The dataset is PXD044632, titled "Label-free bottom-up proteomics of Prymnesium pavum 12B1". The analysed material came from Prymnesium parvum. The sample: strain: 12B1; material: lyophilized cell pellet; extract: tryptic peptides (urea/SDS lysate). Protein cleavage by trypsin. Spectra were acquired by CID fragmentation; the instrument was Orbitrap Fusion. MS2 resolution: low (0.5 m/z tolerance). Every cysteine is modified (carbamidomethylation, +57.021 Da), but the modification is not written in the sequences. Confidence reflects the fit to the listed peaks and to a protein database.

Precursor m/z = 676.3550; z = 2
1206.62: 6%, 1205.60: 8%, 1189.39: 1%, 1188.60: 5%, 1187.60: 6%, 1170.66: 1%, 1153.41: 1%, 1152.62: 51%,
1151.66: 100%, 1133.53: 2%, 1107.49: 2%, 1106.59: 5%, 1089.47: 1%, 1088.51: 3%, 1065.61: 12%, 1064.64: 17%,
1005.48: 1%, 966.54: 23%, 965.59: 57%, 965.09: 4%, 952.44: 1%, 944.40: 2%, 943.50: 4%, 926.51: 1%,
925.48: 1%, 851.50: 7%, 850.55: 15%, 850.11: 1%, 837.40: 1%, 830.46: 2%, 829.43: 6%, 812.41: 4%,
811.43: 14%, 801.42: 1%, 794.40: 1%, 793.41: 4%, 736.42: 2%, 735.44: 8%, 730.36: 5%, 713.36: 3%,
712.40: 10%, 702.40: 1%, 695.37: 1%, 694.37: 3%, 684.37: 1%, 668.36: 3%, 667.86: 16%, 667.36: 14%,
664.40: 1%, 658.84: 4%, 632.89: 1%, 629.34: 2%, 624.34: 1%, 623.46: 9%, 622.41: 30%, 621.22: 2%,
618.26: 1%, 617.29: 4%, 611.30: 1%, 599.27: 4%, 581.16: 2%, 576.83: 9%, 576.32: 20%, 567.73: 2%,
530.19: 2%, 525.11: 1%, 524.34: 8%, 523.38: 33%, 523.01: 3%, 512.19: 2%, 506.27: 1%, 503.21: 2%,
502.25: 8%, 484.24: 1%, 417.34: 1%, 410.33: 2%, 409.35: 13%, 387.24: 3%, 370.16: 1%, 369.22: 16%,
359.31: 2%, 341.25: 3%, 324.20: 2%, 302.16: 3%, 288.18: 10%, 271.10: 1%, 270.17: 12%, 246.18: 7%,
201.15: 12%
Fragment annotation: 246.18: y2, 409.35: y3, 523.38: y4, 622.41: y5, 735.44: y6, 850.55: y7, 965.59: y8, 1064.64: y9, 1151.66: y10, 576.32: y10^2, 201.15: b2, 288.18: b3, 387.24: b4, 502.25: b5, 617.29: b6, 730.36: b7, 829.43: b8, 943.50: b9, 1106.59: b10, 1205.60: b11, 270.17: b3-H2O, 369.22: b4-H2O, 599.27: b6-H2O, 712.40: b7-H2O, 811.43: b8-H2O, 1088.51: b10-H2O, 1187.60: b11-H2O, 667.36: p-H2O^2, 370.16: b4-H2O isotope, 410.33: y3 isotope, 503.21: b5 isotope, 524.34: y4 isotope, 618.26: b6 isotope, 623.46: y5 isotope, 713.36: b7-H2O isotope, 736.42: y6 isotope, 812.41: b8-H2O isotope, 830.46: b8 isotope, 851.50: y7 isotope, 944.40: b9 isotope, 966.54: y8 isotope, 1065.61: y9 isotope, 1089.47: b10-H2O isotope, 1107.49: b10 isotope, 1152.62: y10 isotope, 1206.62: b11 isotope
Hits: {"SISVDDIVNYVK": 0.99}
Bond coverage: 10 of 11; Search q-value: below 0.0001; Species: Prymnesium parvum; Observed mass: 1350.695 Da